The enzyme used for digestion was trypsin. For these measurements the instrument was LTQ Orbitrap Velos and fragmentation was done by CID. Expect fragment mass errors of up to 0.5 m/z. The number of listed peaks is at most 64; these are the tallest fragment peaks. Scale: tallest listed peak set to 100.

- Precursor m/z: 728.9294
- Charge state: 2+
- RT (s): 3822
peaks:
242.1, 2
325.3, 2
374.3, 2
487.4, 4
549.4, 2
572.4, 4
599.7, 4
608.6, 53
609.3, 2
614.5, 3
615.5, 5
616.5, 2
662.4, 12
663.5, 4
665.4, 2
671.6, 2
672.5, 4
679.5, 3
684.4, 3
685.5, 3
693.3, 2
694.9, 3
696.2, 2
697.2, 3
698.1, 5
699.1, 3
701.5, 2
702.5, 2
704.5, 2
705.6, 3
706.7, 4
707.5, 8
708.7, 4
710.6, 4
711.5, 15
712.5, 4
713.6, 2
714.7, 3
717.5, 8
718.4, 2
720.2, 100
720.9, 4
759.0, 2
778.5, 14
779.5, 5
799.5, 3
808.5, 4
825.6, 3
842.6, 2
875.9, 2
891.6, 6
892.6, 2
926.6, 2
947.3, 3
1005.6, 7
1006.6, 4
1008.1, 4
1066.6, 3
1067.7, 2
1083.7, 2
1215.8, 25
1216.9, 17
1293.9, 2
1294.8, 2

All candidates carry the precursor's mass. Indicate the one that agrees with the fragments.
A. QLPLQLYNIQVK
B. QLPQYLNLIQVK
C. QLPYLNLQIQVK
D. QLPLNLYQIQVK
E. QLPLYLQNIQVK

Answer: D (QLPLNLYQIQVK).

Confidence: 0.99
Ion assignments: [(242.1, "b2"), (374.3, "y3"), (487.4, "y4"), (549.4, "b5-NH3"), (608.6, "y10^2"), (615.5, "y5"), (616.5, "y5 isotope"), (662.4, "b6-NH3"), (663.5, "b6-NH3 isotope"), (679.5, "b6"), (720.2, "prec-H2O^2"), (778.5, "y6"), (779.5, "y6 isotope"), (825.6, "b7-NH3"), (842.6, "b7"), (891.6, "y7"), (892.6, "y7 isotope"), (1005.6, "y8"), (1006.6, "y8 isotope"), (1066.6, "b9-NH3"), (1067.7, "b9-NH3 isotope"), (1083.7, "b9"), (1215.8, "y10"), (1216.9, "y10 isotope"), (1293.9, "b11-NH3"), (1294.8, "b11-NH3 isotope")]